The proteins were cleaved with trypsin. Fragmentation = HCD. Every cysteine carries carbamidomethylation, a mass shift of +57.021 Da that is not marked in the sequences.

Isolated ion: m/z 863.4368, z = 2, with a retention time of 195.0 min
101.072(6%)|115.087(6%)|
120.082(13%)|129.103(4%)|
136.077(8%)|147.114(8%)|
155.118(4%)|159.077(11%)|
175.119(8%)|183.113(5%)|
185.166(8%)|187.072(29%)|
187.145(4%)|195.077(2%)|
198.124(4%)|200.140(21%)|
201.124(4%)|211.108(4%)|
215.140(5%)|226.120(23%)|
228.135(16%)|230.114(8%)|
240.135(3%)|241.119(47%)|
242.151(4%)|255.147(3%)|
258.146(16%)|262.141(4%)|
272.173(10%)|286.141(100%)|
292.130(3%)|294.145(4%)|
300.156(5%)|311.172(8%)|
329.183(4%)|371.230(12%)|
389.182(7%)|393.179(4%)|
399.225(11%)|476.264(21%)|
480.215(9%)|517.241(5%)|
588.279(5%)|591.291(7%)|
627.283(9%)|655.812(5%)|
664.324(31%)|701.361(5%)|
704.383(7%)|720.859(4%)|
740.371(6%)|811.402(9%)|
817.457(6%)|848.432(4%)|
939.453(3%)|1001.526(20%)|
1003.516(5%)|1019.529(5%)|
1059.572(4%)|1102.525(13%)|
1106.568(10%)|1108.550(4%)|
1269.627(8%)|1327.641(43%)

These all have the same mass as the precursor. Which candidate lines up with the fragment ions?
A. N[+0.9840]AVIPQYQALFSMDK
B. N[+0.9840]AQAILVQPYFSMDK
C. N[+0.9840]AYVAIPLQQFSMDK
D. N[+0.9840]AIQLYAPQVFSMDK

A fits best. Matches (b and y ions) = 15 for A, 6 for B, 6 for C and 7 for D.

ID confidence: confident
Fragment matches: {"immonium Q": 101.07, "immonium F": 120.08, "y_1-H2O": 129.10, "immonium Y": 136.08, "y_1": 147.11, "a_2": 159.08, "b_2": 187.07, "int. PQ-CO": 198.12, "int. PQ": 226.12, "a_3": 258.15, "y_2": 262.14, "b_3": 286.14, "int. QY": 292.13, "a_4": 371.23, "int. PQY": 389.18, "y_3": 393.18, "b_4": 399.23, "y_4": 480.22, "int. PQYQ": 517.24, "int. PQYQA": 588.28, "y_5": 627.28, "y_11-NH3 2+": 655.81, "y_11 2+": 664.32, "int. PQYQAL": 701.36, "y_12 2+": 720.86, "y_6": 740.37, "y_7": 811.40, "y_8": 939.45, "y_9": 1102.53, "y_11": 1327.64}